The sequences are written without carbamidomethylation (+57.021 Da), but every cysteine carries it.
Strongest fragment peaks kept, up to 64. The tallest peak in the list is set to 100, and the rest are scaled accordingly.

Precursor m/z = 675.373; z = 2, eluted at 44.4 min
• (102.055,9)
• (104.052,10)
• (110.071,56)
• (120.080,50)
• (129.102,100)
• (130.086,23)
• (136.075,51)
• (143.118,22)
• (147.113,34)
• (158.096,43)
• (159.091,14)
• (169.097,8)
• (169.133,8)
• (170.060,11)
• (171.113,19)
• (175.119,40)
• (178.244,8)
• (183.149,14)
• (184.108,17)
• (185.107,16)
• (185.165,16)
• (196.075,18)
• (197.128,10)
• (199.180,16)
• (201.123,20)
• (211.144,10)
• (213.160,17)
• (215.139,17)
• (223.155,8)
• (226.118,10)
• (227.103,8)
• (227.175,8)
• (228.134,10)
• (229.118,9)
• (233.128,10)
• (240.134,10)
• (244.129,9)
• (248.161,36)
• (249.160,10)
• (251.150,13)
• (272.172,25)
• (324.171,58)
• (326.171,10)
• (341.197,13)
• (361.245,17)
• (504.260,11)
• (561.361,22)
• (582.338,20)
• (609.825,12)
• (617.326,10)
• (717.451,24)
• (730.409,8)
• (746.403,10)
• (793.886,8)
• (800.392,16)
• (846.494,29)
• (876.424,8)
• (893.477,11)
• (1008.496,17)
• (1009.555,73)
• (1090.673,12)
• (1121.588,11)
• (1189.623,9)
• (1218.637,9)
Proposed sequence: (+26.02)-WKYEGVSLLTK
P(correct): 0.75
Lower-ranked matches: other - 0.25
Peak identities:
- 102.055: Imm-E
- 129.102: y1-H2O
- 130.086: y1-NH3
- 136.075: Imm-Y
- 147.113: y1
- 159.091: Imm-W
- 185.107: a1
- 226.118: int(GVS-H2O)
- 244.129: int(GVS)
- 248.161: y2
- 324.171: b2-NH3
- 341.197: b2
- 361.245: y3
- 504.260: b3
- 561.361: y5
- 717.451: y7
- 846.494: y8
- 876.424: b7
- 1009.555: y9

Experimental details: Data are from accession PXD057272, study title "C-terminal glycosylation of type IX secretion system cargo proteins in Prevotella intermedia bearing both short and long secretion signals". Sample organism: Prevotella intermedia ATCC 25611 = DSM 20706. Experimental condition: strain: ATCC 25611; medium: brain-heart infusion and tryptic soy broth with hemin, vitamin K and cysteine; time: 24 h growth. Digested with trypsin. Acquisition instrument: Orbitrap Fusion Lumos.